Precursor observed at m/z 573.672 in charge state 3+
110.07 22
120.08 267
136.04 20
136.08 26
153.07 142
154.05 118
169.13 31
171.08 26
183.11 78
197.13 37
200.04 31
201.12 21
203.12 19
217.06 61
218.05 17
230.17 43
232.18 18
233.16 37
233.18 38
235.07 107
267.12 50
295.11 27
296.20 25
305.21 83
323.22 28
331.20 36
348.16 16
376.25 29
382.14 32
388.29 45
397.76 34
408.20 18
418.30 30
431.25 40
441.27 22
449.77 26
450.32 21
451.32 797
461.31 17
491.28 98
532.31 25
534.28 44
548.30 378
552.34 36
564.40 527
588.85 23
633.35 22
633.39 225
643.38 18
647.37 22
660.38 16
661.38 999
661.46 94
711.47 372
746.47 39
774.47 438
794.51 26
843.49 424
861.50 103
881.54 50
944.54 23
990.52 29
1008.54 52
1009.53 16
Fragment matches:
451.32	y1
564.40	y2
711.47	y3
376.25	b1
491.28	b2
548.30	b3
661.38	b4
774.47	b5
861.50	b6
1008.54	b7
794.51	y4-CH4SO
881.54	y5-CH4SO
643.38	b4-H2O
843.49	b6-H2O
944.54	b7-CH4SO
990.52	b7-H2O
633.39	a4
746.47	a5
552.34	p-CH4SO³⁺
183.11	LS-H2O internal
201.12	LS internal
217.06	SM[+15.9949]-H2O internal
235.07	SM[+15.9949] internal
267.12	M[+15.9949]F-CO internal
295.11	M[+15.9949]F internal
348.16	LSM[+15.9949] internal
382.14	SM[+15.9949]F internal
408.20	M[+15.9949]FL internal
120.08	immonium F
305.21	intact tag
Candidates:
#1 [+304.2071]-ADGLLSM[+15.9949]FLK[+304.2071], 99%
Modifications: a TMTpro tag on the N-terminus, oxidation on M7 and a TMTpro tag on K10
Formula: C66[13C]14H133N13[15N]4O21S
Protein: ER membrane protein complex subunit 1 (EMC1, A0A9F2R5J4)
Species: Python bivittatus
Observed mass: 1717.994 Da
Residues whose order the peaks leave open: none

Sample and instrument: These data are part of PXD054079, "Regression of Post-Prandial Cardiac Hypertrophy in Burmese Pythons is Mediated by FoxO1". Species sampled: Python bivittatus. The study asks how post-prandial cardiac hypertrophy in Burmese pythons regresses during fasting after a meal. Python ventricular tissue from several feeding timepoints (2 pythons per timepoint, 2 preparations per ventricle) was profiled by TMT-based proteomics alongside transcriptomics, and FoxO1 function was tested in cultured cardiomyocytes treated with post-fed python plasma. Sample conditions: material: heart ventricle tissue; mixed: pooled feeding timepoints (TMT multiplex). Digestion protease: trypsin. Instrument for these spectra: Q Exactive HF-X. Fragments with a clear isotope pattern were recalculated as singly charged ions.